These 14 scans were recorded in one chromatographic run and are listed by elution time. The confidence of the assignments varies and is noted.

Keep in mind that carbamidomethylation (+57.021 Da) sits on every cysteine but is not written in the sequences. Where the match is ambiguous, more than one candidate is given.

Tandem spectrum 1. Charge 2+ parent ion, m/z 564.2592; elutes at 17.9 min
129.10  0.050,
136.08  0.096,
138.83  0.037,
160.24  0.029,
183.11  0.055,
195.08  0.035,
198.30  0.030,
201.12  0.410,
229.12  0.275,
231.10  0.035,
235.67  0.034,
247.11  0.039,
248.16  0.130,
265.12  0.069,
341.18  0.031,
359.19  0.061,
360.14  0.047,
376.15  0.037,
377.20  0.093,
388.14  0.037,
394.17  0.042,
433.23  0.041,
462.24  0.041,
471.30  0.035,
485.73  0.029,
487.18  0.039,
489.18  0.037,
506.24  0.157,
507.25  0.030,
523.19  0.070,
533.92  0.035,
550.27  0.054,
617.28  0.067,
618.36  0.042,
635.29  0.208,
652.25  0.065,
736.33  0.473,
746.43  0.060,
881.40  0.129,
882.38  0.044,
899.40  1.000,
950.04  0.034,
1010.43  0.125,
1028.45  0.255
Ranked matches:
#1 VEYTEEETK (0.99)
PTMs: none; Molecular formula: C48H74N10O21; Precursor mass error: +0.8 ppm; Measured neutral mass: 1126.504 Da
Peak labels: 248.16 (y2), 377.20 (y3), 506.24 (y4), 635.29 (y5), 736.33 (y6), 899.40 (y7), 1028.45 (y8), 229.12 (b2), 129.10 (y1-H2O), 359.19 (y3-H2O), 617.28 (y5-H2O), 881.40 (y7-H2O), 1010.43 (y8-H2O), 201.12 (a2), 231.10 (TE internal), 247.11 (YT-H2O internal), 265.12 (YT internal), 360.14 (TEE internal), 489.18 (TEEE internal), 136.08 (Imm-Y)

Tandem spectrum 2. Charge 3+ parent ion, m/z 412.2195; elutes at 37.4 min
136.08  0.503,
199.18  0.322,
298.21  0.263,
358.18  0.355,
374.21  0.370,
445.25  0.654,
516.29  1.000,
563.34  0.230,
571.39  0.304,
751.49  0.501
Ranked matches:
#1 LLAEYEAAQAR (0.90)
PTMs: none; Molecular formula: C54H87N15O18; Precursor mass error: +1.1 ppm; Measured neutral mass: 1233.637 Da
Peak labels: 374.21 (y3), 445.25 (y4), 516.29 (y5), 298.21 (b3), 199.18 (a2), 136.08 (Imm-Y)

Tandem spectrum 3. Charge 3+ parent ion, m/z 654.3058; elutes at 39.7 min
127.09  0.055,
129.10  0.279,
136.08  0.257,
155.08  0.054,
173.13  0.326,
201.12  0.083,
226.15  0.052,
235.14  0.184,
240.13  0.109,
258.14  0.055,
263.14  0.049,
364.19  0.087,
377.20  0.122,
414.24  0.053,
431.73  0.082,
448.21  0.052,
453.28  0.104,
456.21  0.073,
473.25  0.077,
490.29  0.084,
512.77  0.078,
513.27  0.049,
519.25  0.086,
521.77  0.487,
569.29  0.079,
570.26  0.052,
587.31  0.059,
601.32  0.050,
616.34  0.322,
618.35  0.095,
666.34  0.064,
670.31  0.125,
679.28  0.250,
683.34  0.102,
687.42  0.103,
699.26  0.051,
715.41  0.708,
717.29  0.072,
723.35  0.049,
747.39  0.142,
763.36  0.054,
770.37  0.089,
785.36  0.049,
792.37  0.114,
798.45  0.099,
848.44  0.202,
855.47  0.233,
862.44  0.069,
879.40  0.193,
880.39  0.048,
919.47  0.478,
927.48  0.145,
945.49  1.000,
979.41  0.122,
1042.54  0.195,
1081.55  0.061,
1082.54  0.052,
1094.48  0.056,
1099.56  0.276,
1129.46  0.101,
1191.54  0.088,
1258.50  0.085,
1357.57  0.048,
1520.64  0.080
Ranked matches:
#1 TAQDPGISPSQSLCAEGSR (0.90)
PTMs: only the fixed ones; Molecular formula: C78H129N25O32S; Precursor mass error: -0.0 ppm; Measured neutral mass: 1959.896 Da
Peak labels: 448.21 (y4), 519.25 (y5), 679.28 (y6), 792.37 (y7), 879.40 (y8), 1094.48 (y10), 1191.54 (y11), 570.26 (b6), 683.34 (b7), 770.37 (b8), 155.08 (b2-H2O)

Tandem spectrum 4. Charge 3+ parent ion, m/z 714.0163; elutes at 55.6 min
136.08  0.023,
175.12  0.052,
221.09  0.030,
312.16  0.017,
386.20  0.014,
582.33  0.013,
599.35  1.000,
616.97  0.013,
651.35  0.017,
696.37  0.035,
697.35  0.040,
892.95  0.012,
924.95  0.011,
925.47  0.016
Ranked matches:
#1 YGAPEDEELKTQQPFM(+15.99)LK (0.60)
#2 anything else (0.40)
Measured neutral mass: 2139.027 Da
Peak labels: 651.35 (y5), 924.95 (y15^2+), 616.97 (y15^3+), 221.09 (b2), 892.95 (y15-CH4SO^2+), 136.08 (Imm-Y)

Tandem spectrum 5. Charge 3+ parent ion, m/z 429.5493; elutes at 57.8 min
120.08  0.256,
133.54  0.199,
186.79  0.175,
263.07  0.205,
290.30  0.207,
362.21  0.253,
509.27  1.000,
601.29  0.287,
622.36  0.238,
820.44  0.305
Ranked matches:
#1 STLM(+15.99)DTLFNTK (0.90)
PTMs: oxidation on M4; Molecular formula: C55H91N13O20S; Precursor mass error: +2.8 ppm; Measured neutral mass: 1285.626 Da
Peak labels: 362.21 (y3), 509.27 (y4), 622.36 (y5), 601.29 (b6-CH4SO), 263.07 (M(+15.99)D internal), 120.08 (Imm-F)

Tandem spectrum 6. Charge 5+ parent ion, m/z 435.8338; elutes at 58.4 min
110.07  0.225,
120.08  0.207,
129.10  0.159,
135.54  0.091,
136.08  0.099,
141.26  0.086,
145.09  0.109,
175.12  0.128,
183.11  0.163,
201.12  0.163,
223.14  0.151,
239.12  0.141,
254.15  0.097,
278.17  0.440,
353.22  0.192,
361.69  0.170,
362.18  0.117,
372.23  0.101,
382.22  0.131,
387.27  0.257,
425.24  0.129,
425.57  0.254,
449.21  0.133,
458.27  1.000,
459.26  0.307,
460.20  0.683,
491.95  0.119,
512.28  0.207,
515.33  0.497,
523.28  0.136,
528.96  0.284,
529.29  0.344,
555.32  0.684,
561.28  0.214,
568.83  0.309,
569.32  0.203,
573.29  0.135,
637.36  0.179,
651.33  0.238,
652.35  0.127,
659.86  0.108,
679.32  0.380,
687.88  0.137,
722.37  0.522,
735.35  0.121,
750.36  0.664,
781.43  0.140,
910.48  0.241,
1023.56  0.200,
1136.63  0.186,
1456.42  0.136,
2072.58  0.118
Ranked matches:
#1 TKDDLEVTHLIEEHQLVR (0.99)
PTMs: none; Molecular formula: C94H155N27O32; Precursor mass error: -0.2 ppm; Measured neutral mass: 2174.133 Da
Peak labels: 175.12 (y1), 387.27 (y3), 515.33 (y4), 781.43 (y6), 910.48 (y7), 1023.56 (y8), 512.28 (y8^2+), 1136.63 (y9), 568.83 (y9^2+), 637.36 (y10^2+), 425.24 (y10^3+), 687.88 (y11^2+), 491.95 (y12^3+), 460.20 (b4), 573.29 (b5), 382.22 (y6-H2O^2+), 110.07 (Imm-H)

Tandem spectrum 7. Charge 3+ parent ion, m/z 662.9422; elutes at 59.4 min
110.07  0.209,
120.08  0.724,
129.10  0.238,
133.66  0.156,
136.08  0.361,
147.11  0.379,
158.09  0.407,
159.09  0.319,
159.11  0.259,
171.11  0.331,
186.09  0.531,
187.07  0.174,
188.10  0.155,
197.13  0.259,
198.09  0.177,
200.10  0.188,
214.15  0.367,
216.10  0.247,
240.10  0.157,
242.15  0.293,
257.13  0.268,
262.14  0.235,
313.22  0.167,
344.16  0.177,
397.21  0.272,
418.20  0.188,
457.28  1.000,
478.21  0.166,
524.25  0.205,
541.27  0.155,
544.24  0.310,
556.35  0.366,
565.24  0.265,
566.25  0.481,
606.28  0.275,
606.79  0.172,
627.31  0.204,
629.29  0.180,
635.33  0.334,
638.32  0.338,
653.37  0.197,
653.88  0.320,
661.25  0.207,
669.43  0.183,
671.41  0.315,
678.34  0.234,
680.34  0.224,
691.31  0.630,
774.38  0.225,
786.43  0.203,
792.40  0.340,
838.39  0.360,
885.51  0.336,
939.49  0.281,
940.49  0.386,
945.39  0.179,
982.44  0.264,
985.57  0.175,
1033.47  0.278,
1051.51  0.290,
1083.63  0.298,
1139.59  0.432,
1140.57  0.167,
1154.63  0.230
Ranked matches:
#1 NTEPVM(+15.99)DSDGSFFM(+15.99)YSK (0.99)
PTMs: oxidation on M6 and oxidation on M14; Molecular formula: C85H123N19O32S2; Precursor mass error: +1.2 ppm; Measured neutral mass: 1985.805 Da
Peak labels: 147.11 (y1), 397.21 (y3), 544.24 (y4), 691.31 (y5), 838.39 (y6), 982.44 (y8), 216.10 (b2), 541.27 (b5), 129.10 (y1-H2O), 627.31 (y5-CH4SO), 774.38 (y6-CH4SO), 1033.47 (y9-CH4SO), 198.09 (b2-H2O), 188.10 (a2), 344.16 (PVM(+15.99) internal), 120.08 (Imm-F), 136.08 (Imm-Y)

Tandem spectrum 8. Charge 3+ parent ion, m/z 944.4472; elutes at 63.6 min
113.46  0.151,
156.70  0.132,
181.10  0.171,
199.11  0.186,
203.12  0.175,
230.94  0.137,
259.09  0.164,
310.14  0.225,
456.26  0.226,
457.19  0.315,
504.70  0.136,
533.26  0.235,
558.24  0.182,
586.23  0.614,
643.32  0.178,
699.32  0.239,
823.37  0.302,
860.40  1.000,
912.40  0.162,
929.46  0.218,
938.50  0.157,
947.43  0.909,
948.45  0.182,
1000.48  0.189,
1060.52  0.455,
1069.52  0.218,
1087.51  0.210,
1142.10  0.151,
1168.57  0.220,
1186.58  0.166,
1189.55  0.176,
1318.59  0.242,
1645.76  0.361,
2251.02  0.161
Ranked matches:
#1 MVGGGLQSAQASVPTEEELSPTEEEQK (0.90)
PTMs: none; Molecular formula: C117H191N31O48S; Precursor mass error: +0.7 ppm; Measured neutral mass: 2830.320 Da
Peak labels: 533.26 (y4), 860.40 (y7), 947.43 (y8), 1060.52 (y9), 1189.55 (y10), 1318.59 (y11), 1645.76 (y14), 823.37 (y14^2+), 643.32 (b7), 929.46 (b10), 1000.48 (b11), 1087.51 (b12), 1186.58 (b13), 1069.52 (b12-H2O), 1168.57 (b13-H2O), 203.12 (a2), 199.11 (PT internal), 259.09 (EE internal), 457.19 (PTEE internal), 586.23 (PTEEE internal), 699.32 (PTEEEL internal)

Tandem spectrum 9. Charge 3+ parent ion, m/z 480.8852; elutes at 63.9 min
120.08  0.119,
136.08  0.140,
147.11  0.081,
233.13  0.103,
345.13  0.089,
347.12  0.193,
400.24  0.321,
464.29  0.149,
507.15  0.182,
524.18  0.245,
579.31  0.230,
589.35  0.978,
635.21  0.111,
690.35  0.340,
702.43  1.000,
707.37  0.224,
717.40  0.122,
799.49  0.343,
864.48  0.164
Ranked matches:
#1 WCCQVQDFGLK (0.99)
PTMs: only the fixed ones; Molecular formula: C63H93N17O18S2; Precursor mass error: +0.8 ppm; Measured neutral mass: 1439.634 Da
Peak labels: 147.11 (y1), 464.29 (y4), 579.31 (y5), 707.37 (y6), 347.12 (b2), 507.15 (b3), 635.21 (b4), 690.35 (y6-NH3), 120.08 (Imm-F)

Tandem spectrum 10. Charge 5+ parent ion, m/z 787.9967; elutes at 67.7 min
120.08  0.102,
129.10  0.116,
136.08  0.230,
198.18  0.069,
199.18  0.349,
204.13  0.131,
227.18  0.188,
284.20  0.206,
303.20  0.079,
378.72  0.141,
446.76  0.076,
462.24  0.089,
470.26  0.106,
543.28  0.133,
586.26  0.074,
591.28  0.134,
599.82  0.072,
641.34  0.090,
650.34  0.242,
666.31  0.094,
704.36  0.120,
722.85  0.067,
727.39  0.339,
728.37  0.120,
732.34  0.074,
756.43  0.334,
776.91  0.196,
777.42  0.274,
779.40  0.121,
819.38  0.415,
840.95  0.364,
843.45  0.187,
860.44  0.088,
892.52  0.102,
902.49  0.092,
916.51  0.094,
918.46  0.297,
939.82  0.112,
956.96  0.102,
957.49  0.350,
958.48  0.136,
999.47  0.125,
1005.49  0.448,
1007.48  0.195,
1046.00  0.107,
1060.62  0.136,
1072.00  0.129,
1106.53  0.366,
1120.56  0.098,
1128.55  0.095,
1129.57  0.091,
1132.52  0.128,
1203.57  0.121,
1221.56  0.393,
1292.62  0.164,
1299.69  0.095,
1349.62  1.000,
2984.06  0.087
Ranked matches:
#1 VSM(+15.99)KPEFLHLTPGVQLETGGDHLGQQYNSPQEVVGK (0.90)
PTMs: oxidation on M3; Molecular formula: C173H271N47O56S; Precursor mass error: -1.3 ppm; Measured neutral mass: 3934.947 Da
Peak labels: 204.13 (y2), 303.20 (y3), 756.43 (y7), 378.72 (y7^2+), 843.45 (y8), 957.49 (y9), 1120.56 (y10), 956.96 (y18^2+), 1007.48 (y19^2+), 1072.00 (y20^2+), 1128.55 (y21^2+), 462.24 (b4), 543.28 (b9^2+), 599.82 (b10^2+), 1299.69 (b11), 650.34 (b11^2+), 727.39 (b13^2+), 776.91 (b14^2+), 840.95 (b15^2+), 129.10 (y1-H2O), 641.34 (b11-H2O^2+), 120.08 (Imm-F), 136.08 (Imm-Y), 777.42 (b14^2+ isotope)
Further peaks fit a co-eluting peptide: ILGADTSVDLEETGR, charge 2, m/z 788.40; its peaks: 227.18 (b2), 284.20 (b3), 470.26 (b5), 704.36 (y6), 819.38 (y7), 1005.49 (y9), 1106.53 (y10), 1221.56 (y11), 1349.62 (y13)

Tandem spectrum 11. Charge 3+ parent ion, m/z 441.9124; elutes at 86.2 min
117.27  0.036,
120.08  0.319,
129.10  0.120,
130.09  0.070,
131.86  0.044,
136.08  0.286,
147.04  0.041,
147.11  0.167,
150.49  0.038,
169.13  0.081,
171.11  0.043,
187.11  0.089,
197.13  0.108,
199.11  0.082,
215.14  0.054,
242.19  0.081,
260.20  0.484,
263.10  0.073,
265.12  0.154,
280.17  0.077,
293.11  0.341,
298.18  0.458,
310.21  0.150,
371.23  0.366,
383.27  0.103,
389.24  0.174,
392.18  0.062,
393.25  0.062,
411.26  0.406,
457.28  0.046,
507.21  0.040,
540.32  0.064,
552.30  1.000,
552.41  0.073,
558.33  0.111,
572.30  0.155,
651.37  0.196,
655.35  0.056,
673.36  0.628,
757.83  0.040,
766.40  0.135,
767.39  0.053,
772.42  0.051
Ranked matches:
#1 TPVLFDVYEIK (0.98)
PTMs: none; Molecular formula: C64H98N12O18; Precursor mass error: +2.4 ppm; Measured neutral mass: 1322.715 Da
Peak labels: 147.11 (y1), 260.20 (y2), 389.24 (y3), 552.30 (y4), 651.37 (y5), 766.40 (y6), 199.11 (b2), 298.18 (b3), 411.26 (b4), 558.33 (b5), 673.36 (b6), 772.42 (b7), 129.10 (y1-H2O), 130.09 (y1-NH3), 242.19 (y2-H2O), 371.23 (y3-H2O), 280.17 (b3-H2O), 393.25 (b4-H2O), 540.32 (b5-H2O), 655.35 (b6-H2O), 171.11 (a2), 383.27 (a4), 169.13 (PV-CO internal), 197.13 (PV internal), 263.10 (FD internal), 265.12 (YE-CO internal), 293.11 (YE internal), 310.21 (PVL internal), 392.18 (VYE internal), 457.28 (PVLF internal), 507.21 (DVYE internal), 572.30 (PVLFD internal), 120.08 (Imm-F), 136.08 (Imm-Y)

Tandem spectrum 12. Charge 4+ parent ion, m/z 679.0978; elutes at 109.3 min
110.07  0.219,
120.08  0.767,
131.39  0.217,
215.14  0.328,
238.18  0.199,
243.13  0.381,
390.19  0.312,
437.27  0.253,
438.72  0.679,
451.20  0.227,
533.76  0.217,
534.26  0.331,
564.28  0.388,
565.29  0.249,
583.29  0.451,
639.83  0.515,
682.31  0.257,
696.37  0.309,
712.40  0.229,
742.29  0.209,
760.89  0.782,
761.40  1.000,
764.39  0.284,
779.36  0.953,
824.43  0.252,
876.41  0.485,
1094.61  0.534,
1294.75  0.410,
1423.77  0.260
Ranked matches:
#1 YAHLSDELHVLIEVFAPPGEAYSR (0.90)
PTMs: none; Molecular formula: C125H185N31O37; Precursor mass error: +2.7 ppm; Measured neutral mass: 2712.362 Da
Peak labels: 682.31 (y6), 779.36 (y7), 390.19 (y7^2+), 876.41 (y8), 438.72 (y8^2+), 824.43 (y15^2+), 243.13 (b4^2+), 533.76 (b9^2+), 583.29 (b10^2+), 639.83 (b11^2+), 696.37 (b12^2+), 760.89 (b13^2+), 110.07 (Imm-H), 120.08 (Imm-F), 761.40 (b13^2+ isotope)

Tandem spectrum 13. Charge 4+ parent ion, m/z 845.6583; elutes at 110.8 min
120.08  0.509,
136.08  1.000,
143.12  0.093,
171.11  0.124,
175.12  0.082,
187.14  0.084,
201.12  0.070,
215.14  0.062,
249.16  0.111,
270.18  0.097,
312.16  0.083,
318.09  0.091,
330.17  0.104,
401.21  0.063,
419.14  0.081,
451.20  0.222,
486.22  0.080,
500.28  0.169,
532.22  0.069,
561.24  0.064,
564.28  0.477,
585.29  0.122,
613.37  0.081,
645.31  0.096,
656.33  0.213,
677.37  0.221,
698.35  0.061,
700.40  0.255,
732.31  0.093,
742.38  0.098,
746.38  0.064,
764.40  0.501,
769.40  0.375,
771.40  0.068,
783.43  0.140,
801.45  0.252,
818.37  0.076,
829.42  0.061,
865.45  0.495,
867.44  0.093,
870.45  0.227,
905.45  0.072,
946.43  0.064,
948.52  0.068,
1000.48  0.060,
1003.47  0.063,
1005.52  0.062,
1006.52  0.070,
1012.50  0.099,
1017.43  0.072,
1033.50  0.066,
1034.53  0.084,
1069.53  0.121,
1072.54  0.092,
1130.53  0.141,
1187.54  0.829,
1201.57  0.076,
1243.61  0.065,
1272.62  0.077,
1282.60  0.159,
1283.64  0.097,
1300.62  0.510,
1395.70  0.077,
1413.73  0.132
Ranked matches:
#1 LTDACSGLQGFLIFHSFGGGTGSGFTSLLM(+15.99)ER (0.90)
PTMs: oxidation on M30; Molecular formula: C149H227N39O47S2; Precursor mass error: +0.8 ppm; Measured neutral mass: 3378.604 Da
Peak labels: 175.12 (y1), 451.20 (y3), 564.28 (y4), 677.37 (y5), 764.40 (y6), 865.45 (y7), 1012.50 (y8), 1069.53 (y9), 215.14 (b2), 330.17 (b3), 401.21 (b4), 561.24 (b5), 818.37 (b8), 946.43 (b9), 1033.50 (b20^2+), 500.28 (y4-CH4SO), 613.37 (y5-CH4SO), 700.40 (y6-CH4SO), 746.38 (y6-H2O), 801.45 (y7-CH4SO), 948.52 (y8-CH4SO), 1272.62 (y24-H2O^2+), 312.16 (b3-H2O), 187.14 (a2), 120.08 (Imm-F)

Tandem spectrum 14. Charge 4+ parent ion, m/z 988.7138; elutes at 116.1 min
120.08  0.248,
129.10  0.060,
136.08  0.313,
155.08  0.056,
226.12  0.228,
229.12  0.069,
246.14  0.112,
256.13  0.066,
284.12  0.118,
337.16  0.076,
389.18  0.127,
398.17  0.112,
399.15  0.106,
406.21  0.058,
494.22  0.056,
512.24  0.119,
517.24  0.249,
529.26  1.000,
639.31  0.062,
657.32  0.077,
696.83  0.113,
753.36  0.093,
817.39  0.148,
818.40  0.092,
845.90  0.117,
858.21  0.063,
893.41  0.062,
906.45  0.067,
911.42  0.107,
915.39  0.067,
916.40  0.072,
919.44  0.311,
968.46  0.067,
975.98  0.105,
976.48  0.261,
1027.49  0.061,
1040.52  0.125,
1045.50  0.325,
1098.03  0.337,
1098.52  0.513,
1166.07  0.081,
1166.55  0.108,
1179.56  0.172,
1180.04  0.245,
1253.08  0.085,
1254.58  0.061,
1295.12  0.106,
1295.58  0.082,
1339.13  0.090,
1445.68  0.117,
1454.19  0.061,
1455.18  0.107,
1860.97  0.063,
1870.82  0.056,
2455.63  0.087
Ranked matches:
#1 KDPEERPTFEYLQGFLEDYFTATEPQYQPGENL (0.90)
PTMs: none; Molecular formula: C180H255N41O60; Precursor mass error: +2.5 ppm; Measured neutral mass: 3950.826 Da
Peak labels: 246.14 (y2), 529.26 (y5), 657.32 (y6), 1045.50 (y9), 696.83 (b11^2+), 753.36 (b12^2+), 817.39 (b13^2+), 845.90 (b14^2+), 919.44 (b15^2+), 975.98 (b16^2+), 1040.52 (b17^2+), 1098.03 (b18^2+), 1179.56 (b19^2+), 1253.08 (b20^2+), 1339.13 (b22^2+), 1454.19 (b24^2+), 229.12 (y2-NH3), 512.24 (y5-NH3), 639.31 (y6-H2O), 1027.49 (y9-H2O), 226.12 (b2-H2O), 1445.68 (b24-NH3^2+), 155.08 (PG internal), 284.12 (PGE internal), 389.18 (PQY internal), 398.17 (PGEN internal), 517.24 (PQYQ internal), 120.08 (Imm-F), 136.08 (Imm-Y)

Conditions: The material is from Rattus norvegicus. Proteins were proteolysed with trypsin. Fragmentation: HCD; instrument: Orbitrap Exploris 480.